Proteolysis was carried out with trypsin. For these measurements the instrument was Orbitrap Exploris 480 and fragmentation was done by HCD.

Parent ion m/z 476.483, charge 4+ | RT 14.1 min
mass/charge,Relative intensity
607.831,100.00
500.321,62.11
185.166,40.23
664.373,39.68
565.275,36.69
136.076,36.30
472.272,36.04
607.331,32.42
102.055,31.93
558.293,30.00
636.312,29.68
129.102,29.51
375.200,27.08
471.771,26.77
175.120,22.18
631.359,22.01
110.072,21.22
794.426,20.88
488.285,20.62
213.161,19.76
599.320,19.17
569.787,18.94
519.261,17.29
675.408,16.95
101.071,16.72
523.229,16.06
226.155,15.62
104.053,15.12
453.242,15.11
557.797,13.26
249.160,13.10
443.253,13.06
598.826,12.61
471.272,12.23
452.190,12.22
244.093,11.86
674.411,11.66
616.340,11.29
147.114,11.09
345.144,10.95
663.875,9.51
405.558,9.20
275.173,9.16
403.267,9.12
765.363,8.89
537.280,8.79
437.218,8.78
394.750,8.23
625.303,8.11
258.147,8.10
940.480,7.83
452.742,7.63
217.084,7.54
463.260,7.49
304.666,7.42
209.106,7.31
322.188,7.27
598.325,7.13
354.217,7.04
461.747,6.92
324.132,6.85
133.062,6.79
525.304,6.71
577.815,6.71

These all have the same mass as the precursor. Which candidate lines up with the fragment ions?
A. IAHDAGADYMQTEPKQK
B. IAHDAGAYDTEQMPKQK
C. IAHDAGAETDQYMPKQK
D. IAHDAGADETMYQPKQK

Answer: C

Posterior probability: 99%
Assignments:
m/z 500.321: y4
m/z 565.275: b6
m/z 136.076: Imm-Y
m/z 102.055: Imm-E
m/z 636.312: b7
m/z 129.102: y1-H2O
m/z 631.359: y5
m/z 110.072: Imm-H
m/z 794.426: y6
m/z 569.787: y9++
m/z 519.261: y8++
m/z 101.071: Imm-Q
m/z 104.053: Imm-M
m/z 244.093: DAG internal
m/z 147.114: y1
m/z 345.144: TDQ internal
m/z 275.173: y2
m/z 403.267: y3
m/z 765.363: b8
m/z 537.280: a6
m/z 437.218: b4
m/z 625.303: y10-H2O++
m/z 258.147: y2-NH3
m/z 322.188: b3
m/z 354.217: PKQ internal
m/z 461.747: y7++
m/z 324.132: AHD internal
Probable co-eluting peptide: KEGPITGEQIAER, charge 3, m/z 476.59; its peaks: y1 175.120, y3 375.200, y4 488.285, b5 525.304, y5 616.340, b9 940.480